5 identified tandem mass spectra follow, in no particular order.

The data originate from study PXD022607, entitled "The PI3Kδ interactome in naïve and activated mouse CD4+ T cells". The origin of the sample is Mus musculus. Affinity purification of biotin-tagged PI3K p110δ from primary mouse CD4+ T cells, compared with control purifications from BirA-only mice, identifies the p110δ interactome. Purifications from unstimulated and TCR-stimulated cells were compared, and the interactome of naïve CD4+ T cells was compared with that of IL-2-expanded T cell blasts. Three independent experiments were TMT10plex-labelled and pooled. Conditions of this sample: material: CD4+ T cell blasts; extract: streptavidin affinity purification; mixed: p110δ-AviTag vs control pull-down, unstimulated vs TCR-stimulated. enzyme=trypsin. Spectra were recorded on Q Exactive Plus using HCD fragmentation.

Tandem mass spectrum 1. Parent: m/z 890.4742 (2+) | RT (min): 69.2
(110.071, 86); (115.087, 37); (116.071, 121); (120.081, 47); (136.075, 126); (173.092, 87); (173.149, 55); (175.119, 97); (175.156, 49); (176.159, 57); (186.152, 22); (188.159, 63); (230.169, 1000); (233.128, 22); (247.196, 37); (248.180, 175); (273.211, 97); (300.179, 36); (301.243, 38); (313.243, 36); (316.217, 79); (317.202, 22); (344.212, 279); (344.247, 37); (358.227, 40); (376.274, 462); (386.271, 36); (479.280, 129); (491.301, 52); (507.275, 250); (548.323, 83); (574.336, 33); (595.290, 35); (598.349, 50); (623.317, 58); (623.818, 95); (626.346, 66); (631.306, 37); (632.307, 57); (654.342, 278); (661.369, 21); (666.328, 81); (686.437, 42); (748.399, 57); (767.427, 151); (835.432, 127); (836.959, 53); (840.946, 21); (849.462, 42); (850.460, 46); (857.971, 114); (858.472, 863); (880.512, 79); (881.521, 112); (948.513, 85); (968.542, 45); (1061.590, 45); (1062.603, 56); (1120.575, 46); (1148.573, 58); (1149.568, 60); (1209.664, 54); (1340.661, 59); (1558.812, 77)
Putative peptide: (tmt)-NYFLLSSSM(ox)DK(tmt) picked at isotope +1
Estimated confidence: near certain
Other contenders: none in contention
Chemical formula: C74[13C]8H129N15[15N]2O24S
Theoretical neutral mass: 1777.9326 Da
Intensity explained: 64%
Species: Mus musculus
Interpreted peaks:
(110.071, 86) "none"; (115.087, 37) "none"; (116.071, 121) "none"; (120.081, 47) "immonium F"; (136.075, 126) "immonium Y"; (173.092, 87) "none"; (173.149, 55) "none"; (175.119, 97) "none"; (175.156, 49) "none"; (176.159, 57) "none"; (186.152, 22) "none"; (188.159, 63) "none"; (230.169, 1000) "cleaved tag"; (233.128, 22) "none"; (247.196, 37) "none"; (248.180, 175) "none"; (273.211, 97) "none"; (300.179, 36) "none"; (301.243, 38) "none"; (313.243, 36) "none"; (316.217, 79) "a(1)"; (317.202, 22) "none"; (344.212, 279) "b(1)"; (344.247, 37) "none"; (358.227, 40) "none"; (376.274, 462) "y(1)"; (386.271, 36) "none"; (479.280, 129) "a(2)"; (491.301, 52) "y(2)"; (507.275, 250) "b(2)"; (548.323, 83) "none"; (574.336, 33) "y(3)-CH4SO"; (595.290, 35) "none"; (598.349, 50) "none"; (623.317, 58) "none"; (623.818, 95) "none"; (626.346, 66) "a(3)"; (631.306, 37) "none"; (632.307, 57) "none"; (654.342, 278) "b(3)"; (661.369, 21) "y(4)-CH4SO"; (666.328, 81) "none"; (686.437, 42) "none"; (748.399, 57) "y(5)-CH4SO"; (767.427, 151) "b(4)"; (835.432, 127) "y(6)-CH4SO"; (836.959, 53) "none"; (840.946, 21) "none"; (849.462, 42) "none"; (850.460, 46) "none"; (857.971, 114) "parent-CH4SO++"; (858.472, 863) "parent-CH4SO++ iso1"; (880.512, 79) "b(5)"; (881.521, 112) "b(5) iso1"; (948.513, 85) "y(7)-CH4SO"; (968.542, 45) "none"; (1061.590, 45) "none"; (1062.603, 56) "none"; (1120.575, 46) "none"; (1148.573, 58) "none"; (1149.568, 60) "none"; (1209.664, 54) "none"; (1340.661, 59) "none"; (1558.812, 77) "none"

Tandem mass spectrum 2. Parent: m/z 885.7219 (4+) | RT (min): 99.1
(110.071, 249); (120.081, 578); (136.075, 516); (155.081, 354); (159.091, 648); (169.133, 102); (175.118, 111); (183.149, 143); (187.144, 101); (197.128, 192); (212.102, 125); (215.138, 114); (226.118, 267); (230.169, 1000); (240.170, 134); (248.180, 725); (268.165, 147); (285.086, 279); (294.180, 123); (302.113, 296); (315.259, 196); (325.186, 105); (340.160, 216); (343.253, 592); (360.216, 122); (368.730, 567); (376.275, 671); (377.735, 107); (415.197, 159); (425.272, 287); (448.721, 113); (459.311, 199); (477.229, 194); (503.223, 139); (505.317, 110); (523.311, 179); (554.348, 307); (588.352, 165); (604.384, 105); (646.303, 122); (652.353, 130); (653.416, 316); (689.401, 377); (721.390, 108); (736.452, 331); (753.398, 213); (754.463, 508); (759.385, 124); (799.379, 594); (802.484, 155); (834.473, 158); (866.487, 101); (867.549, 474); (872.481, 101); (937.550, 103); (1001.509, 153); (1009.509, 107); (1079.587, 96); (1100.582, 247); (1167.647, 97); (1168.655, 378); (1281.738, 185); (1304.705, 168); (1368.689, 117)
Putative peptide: (tmt)-LPNVTIWDLPGIGTTNFTPQNYLTEM(ox)K(tmt) picked at isotope +2
Estimated confidence: very likely
Other contenders: none in contention
Chemical formula: C156[13C]8H255N35[15N]2O47S
Theoretical neutral mass: 3536.8631 Da
Intensity explained: 58%
Species: Mus musculus
Interpreted peaks:
(110.071, 249) "none"; (120.081, 578) "immonium F"; (136.075, 516) "immonium Y"; (155.081, 354) "none"; (159.091, 648) "immonium W"; (169.133, 102) "none"; (175.118, 111) "none"; (183.149, 143) "none"; (187.144, 101) "none"; (197.128, 192) "none"; (212.102, 125) "none"; (215.138, 114) "none"; (226.118, 267) "none"; (230.169, 1000) "cleaved tag"; (240.170, 134) "none"; (248.180, 725) "none"; (268.165, 147) "internal LPG"; (285.086, 279) "none"; (294.180, 123) "none"; (302.113, 296) "none"; (315.259, 196) "a(1)"; (325.186, 105) "internal PGIG"; (340.160, 216) "internal PQN"; (343.253, 592) "b(1)"; (360.216, 122) "none"; (368.730, 567) "none"; (376.275, 671) "y(1)"; (377.735, 107) "none"; (415.197, 159) "internal IWD"; (425.272, 287) "none"; (448.721, 113) "none"; (459.311, 199) "y(2)-CH4SO"; (477.229, 194) "none"; (503.223, 139) "internal PQNY"; (505.317, 110) "none"; (523.311, 179) "y(2)"; (554.348, 307) "b(3)"; (588.352, 165) "y(3)-CH4SO"; (604.384, 105) "none"; (646.303, 122) "none"; (652.353, 130) "y(3)"; (653.416, 316) "b(4)"; (689.401, 377) "y(4)-CH4SO"; (721.390, 108) "none"; (736.452, 331) "b(5)-H2O"; (753.398, 213) "y(4)"; (754.463, 508) "b(5)"; (759.385, 124) "none"; (799.379, 594) "none"; (802.484, 155) "y(5)-CH4SO"; (834.473, 158) "none"; (866.487, 101) "y(5)"; (867.549, 474) "b(6)"; (872.481, 101) "none"; (937.550, 103) "none"; (1001.509, 153) "none"; (1009.509, 107) "none"; (1079.587, 96) "y(7)-CH4SO"; (1100.582, 247) "none"; (1167.647, 97) "none"; (1168.655, 378) "b(8)"; (1281.738, 185) "b(9)"; (1304.705, 168) "y(9)-CH4SO"; (1368.689, 117) "y(9)"

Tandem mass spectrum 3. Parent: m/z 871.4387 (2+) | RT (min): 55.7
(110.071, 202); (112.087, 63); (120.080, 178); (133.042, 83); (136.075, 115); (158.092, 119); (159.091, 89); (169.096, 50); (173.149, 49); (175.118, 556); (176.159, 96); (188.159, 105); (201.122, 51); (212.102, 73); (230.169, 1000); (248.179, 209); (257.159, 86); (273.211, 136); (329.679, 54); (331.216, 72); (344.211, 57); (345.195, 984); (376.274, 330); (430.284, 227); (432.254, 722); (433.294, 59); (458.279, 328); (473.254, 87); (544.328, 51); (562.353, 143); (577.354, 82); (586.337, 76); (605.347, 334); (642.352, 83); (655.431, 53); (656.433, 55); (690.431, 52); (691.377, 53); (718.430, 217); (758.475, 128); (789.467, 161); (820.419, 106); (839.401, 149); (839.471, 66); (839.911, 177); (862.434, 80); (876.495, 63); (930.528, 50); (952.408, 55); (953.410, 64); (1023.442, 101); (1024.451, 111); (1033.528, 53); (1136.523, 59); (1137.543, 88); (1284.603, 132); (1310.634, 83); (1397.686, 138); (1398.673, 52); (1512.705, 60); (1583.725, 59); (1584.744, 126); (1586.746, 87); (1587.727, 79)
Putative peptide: (tmt)-DIFLASASC(cam)DGTVR picked at isotope +1
Estimated confidence: near certain
Other contenders: none in contention
Chemical formula: C71[13C]4H122N19[15N]O25S
Theoretical neutral mass: 1739.8715 Da
Intensity explained: 59%
Species: Mus musculus
Interpreted peaks:
(110.071, 202) "none"; (112.087, 63) "immonium R-NH3"; (120.080, 178) "immonium F"; (133.042, 83) "immonium C(cam)"; (136.075, 115) "none"; (158.092, 119) "y(1)-NH3"; (159.091, 89) "none"; (169.096, 50) "none"; (173.149, 49) "none"; (175.118, 556) "y(1)"; (176.159, 96) "none"; (188.159, 105) "none"; (201.122, 51) "internal TV"; (212.102, 73) "none"; (230.169, 1000) "cleaved tag"; (248.179, 209) "none"; (257.159, 86) "y(2)-NH3"; (273.211, 136) "none"; (329.679, 54) "none"; (331.216, 72) "none"; (344.211, 57) "none"; (345.195, 984) "b(1)"; (376.274, 330) "none"; (430.284, 227) "a(2)"; (432.254, 722) "y(4)"; (433.294, 59) "none"; (458.279, 328) "b(2)"; (473.254, 87) "none"; (544.328, 51) "none"; (562.353, 143) "none"; (577.354, 82) "a(3)"; (586.337, 76) "none"; (605.347, 334) "b(3)"; (642.352, 83) "none"; (655.431, 53) "none"; (656.433, 55) "none"; (690.431, 52) "a(4)"; (691.377, 53) "none"; (718.430, 217) "b(4)"; (758.475, 128) "none"; (789.467, 161) "b(5)"; (820.419, 106) "none"; (839.401, 149) "none"; (839.471, 66) "none"; (839.911, 177) "none"; (862.434, 80) "none"; (876.495, 63) "b(6)"; (930.528, 50) "none"; (952.408, 55) "y(9)"; (953.410, 64) "y(9) iso1"; (1023.442, 101) "y(10)"; (1024.451, 111) "y(10) iso1"; (1033.528, 53) "none"; (1136.523, 59) "y(11)"; (1137.543, 88) "none"; (1284.603, 132) "none"; (1310.634, 83) "none"; (1397.686, 138) "none"; (1398.673, 52) "none"; (1512.705, 60) "none"; (1583.725, 59) "none"; (1584.744, 126) "none"; (1586.746, 87) "none"; (1587.727, 79) "none"

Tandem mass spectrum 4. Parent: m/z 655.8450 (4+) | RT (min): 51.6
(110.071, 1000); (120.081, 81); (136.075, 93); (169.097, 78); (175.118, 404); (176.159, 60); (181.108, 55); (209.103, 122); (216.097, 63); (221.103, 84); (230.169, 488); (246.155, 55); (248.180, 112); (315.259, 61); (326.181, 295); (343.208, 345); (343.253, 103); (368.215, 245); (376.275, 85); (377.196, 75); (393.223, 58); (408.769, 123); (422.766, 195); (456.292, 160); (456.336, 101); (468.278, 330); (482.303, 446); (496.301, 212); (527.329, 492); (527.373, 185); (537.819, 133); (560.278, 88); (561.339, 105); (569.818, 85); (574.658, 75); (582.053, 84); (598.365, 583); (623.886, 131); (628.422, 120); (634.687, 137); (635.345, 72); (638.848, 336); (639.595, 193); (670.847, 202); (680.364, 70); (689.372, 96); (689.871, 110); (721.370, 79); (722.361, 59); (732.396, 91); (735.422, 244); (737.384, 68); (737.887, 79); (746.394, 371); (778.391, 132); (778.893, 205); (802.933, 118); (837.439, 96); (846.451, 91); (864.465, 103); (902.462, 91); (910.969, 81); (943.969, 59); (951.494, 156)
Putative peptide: (tmt)-K(tmt)QEFM(ox)SDTNLSEHAAIPAR picked at isotope +1
Estimated confidence: near certain
Other contenders: none in contention
Chemical formula: C107[13C]8H185N29[15N]2O36S
Theoretical neutral mass: 2618.3528 Da
Intensity explained: 59%
Species: Mus musculus
Interpreted peaks:
(110.071, 1000) "immonium H"; (120.081, 81) "immonium F"; (136.075, 93) "none"; (169.097, 78) "internal PA"; (175.118, 404) "y(1)"; (176.159, 60) "none"; (181.108, 55) "internal HA-CO"; (209.103, 122) "internal HA"; (216.097, 63) "internal TN"; (221.103, 84) "none"; (230.169, 488) "cleaved tag"; (246.155, 55) "y(2)"; (248.180, 112) "none"; (315.259, 61) "none"; (326.181, 295) "y(3)-NH3"; (343.208, 345) "y(3)"; (343.253, 103) "none"; (368.215, 245) "y(7)++"; (376.275, 85) "none"; (377.196, 75) "none"; (393.223, 58) "internal HAAI"; (408.769, 123) "none"; (422.766, 195) "b(3)++"; (456.292, 160) "y(4)"; (456.336, 101) "none"; (468.278, 330) "none"; (482.303, 446) "none"; (496.301, 212) "b(4)++"; (527.329, 492) "y(5)"; (527.373, 185) "none"; (537.819, 133) "none"; (560.278, 88) "none"; (561.339, 105) "none"; (569.818, 85) "b(5)++"; (574.658, 75) "none"; (582.053, 84) "none"; (598.365, 583) "y(6)"; (623.886, 131) "none"; (628.422, 120) "none"; (634.687, 137) "none"; (635.345, 72) "none"; (638.848, 336) "none"; (639.595, 193) "parent-CH4SO++++"; (670.847, 202) "b(7)++"; (680.364, 70) "none"; (689.372, 96) "none"; (689.871, 110) "none"; (721.370, 79) "b(8)++"; (722.361, 59) "none"; (732.396, 91) "none"; (735.422, 244) "y(7)"; (737.384, 68) "none"; (737.887, 79) "none"; (746.394, 371) "none"; (778.391, 132) "b(9)++"; (778.893, 205) "b(9)++ iso1"; (802.933, 118) "none"; (837.439, 96) "none"; (846.451, 91) "y(8)-H2O"; (864.465, 103) "y(8)"; (902.462, 91) "none"; (910.969, 81) "none"; (943.969, 59) "none"; (951.494, 156) "y(9)"

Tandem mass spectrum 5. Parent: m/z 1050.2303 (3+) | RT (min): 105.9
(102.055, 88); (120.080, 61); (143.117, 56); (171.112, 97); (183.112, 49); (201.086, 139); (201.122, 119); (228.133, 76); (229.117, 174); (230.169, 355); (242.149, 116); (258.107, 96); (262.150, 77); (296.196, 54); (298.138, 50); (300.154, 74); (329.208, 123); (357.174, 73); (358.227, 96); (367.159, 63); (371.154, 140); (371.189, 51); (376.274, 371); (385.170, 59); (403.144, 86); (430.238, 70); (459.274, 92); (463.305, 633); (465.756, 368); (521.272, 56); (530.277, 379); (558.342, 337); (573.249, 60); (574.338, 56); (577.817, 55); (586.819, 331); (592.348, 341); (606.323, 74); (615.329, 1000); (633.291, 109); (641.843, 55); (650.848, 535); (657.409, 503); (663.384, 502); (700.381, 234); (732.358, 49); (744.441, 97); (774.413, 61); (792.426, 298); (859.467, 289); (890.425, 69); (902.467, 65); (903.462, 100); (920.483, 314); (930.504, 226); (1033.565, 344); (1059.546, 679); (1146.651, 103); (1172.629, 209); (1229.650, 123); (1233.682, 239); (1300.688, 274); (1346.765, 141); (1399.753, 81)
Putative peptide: (tmt)-QTVVSDAELGAVESSVISLLQEAESK(tmt) picked at isotope +1
Estimated confidence: near certain
Other contenders: none in contention
Chemical formula: C130[13C]8H233N31[15N]2O49
Theoretical neutral mass: 3146.6964 Da
Intensity explained: 67%
Species: Mus musculus
Interpreted peaks:
(102.055, 88) "immonium E"; (120.080, 61) "none"; (143.117, 56) "internal LG-CO"; (171.112, 97) "internal LG"; (183.112, 49) "internal TV-H2O"; (201.086, 139) "internal AE"; (201.122, 119) "internal TV"; (228.133, 76) "internal GAV"; (229.117, 174) "internal VE"; (230.169, 355) "cleaved tag"; (242.149, 116) "internal LQ"; (258.107, 96) "internal QE"; (262.150, 77) "none"; (296.196, 54) "none"; (298.138, 50) "none"; (300.154, 74) "internal ELG"; (329.208, 123) "none"; (357.174, 73) "internal GAVE"; (358.227, 96) "b(1)"; (367.159, 63) "none"; (371.154, 140) "none"; (371.189, 51) "internal LQE"; (376.274, 371) "y(1)"; (385.170, 59) "none"; (403.144, 86) "internal SDAE"; (430.238, 70) "none"; (459.274, 92) "b(2)"; (463.305, 633) "y(2)"; (465.756, 368) "none"; (521.272, 56) "none"; (530.277, 379) "none"; (558.342, 337) "b(3)"; (573.249, 60) "none"; (574.338, 56) "y(3)-H2O"; (577.817, 55) "none"; (586.819, 331) "none"; (592.348, 341) "y(3)"; (606.323, 74) "none"; (615.329, 1000) "none"; (633.291, 109) "none"; (641.843, 55) "none"; (650.848, 535) "none"; (657.409, 503) "b(4)"; (663.384, 502) "y(4)"; (700.381, 234) "none"; (732.358, 49) "none"; (744.441, 97) "b(5)"; (774.413, 61) "y(5)-H2O"; (792.426, 298) "y(5)"; (859.467, 289) "b(6)"; (890.425, 69) "none"; (902.467, 65) "y(6)-H2O"; (903.462, 100) "y(6)-NH3"; (920.483, 314) "y(6)"; (930.504, 226) "b(7)"; (1033.565, 344) "y(7)"; (1059.546, 679) "b(8)"; (1146.651, 103) "y(8)"; (1172.629, 209) "b(9)"; (1229.650, 123) "b(10)"; (1233.682, 239) "y(9)"; (1300.688, 274) "b(11)"; (1346.765, 141) "y(10)"; (1399.753, 81) "b(12)"